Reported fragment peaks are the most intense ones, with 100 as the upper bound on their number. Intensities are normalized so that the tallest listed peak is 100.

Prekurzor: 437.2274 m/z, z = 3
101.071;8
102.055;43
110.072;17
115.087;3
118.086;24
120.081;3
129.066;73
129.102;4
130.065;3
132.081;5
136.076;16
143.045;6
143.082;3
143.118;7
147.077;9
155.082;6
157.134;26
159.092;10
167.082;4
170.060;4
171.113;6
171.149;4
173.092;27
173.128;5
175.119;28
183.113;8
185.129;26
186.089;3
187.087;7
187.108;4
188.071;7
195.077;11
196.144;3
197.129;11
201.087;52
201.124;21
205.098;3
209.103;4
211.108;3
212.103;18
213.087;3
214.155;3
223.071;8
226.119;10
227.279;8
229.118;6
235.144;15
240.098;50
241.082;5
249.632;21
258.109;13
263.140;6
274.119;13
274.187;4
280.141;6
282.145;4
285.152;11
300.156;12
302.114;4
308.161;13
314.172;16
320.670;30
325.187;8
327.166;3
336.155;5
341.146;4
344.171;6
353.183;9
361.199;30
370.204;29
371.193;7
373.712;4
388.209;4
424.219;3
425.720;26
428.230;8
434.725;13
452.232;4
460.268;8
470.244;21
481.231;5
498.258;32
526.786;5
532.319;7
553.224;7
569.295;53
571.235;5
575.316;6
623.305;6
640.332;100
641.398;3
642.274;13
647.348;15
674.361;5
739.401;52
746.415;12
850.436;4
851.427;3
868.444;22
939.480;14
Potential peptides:
#1 EQLAEVAAHWR, probability 0.99
Mods: none
Theoretical neutral mass: 1308.6575 Da
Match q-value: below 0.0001
Order not shown by the fragments: E1-Q2
Explained peaks:
| m/z | ion |
|---|---|
| 175.119 | y1 |
| 361.199 | y2 |
| 498.258 | y3 |
| 249.632 | y3^2 |
| 569.295 | y4 |
| 285.152 | y4^2 |
| 640.332 | y5 |
| 320.670 | y5^2 |
| 739.401 | y6 |
| 370.204 | y6^2 |
| 868.444 | y7 |
| 434.725 | y7^2 |
| 939.480 | y8 |
| 470.244 | y8^2 |
| 526.786 | y9^2 |
| 258.109 | b2 |
| 371.193 | b3 |
| 344.171 | y2-17 |
| 481.231 | y3-17 |
| 623.305 | y5-17 |
| 850.436 | y7-18 |
| 425.720 | y7-18^2 |
| 240.098 | b2-18 |
| 241.082 | b2-17 |
| 353.183 | b3-18 |
| 424.219 | b4-18 |
| 102.055 | a1 |
| 115.087 | int(AA-28) |
| 143.082 | int(AA) |
| 143.118 | int(VA-28) |
| 157.134 | int(LA-28) |
| 171.113 | int(VA) |
| 173.092 | int(AE-28) |
| 185.129 | int(LA) |
| 201.087 | int(AE) |
| 201.124 | int(EV-28) |
| 209.103 | int(AH) |
| 211.108 | int(EV-18) |
| 229.118 | int(EV) |
| 280.141 | int(AAH) |
| 282.145 | int(AEV-18) |
| 300.156 | int(AEV) |
| 314.172 | int(LAE) |
| 101.071 | imm(Q) |
| 110.072 | imm(H) |
| 159.092 | imm(W) |

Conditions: Peptides were produced with trypsin as the protease. Spectra were acquired by HCD fragmentation.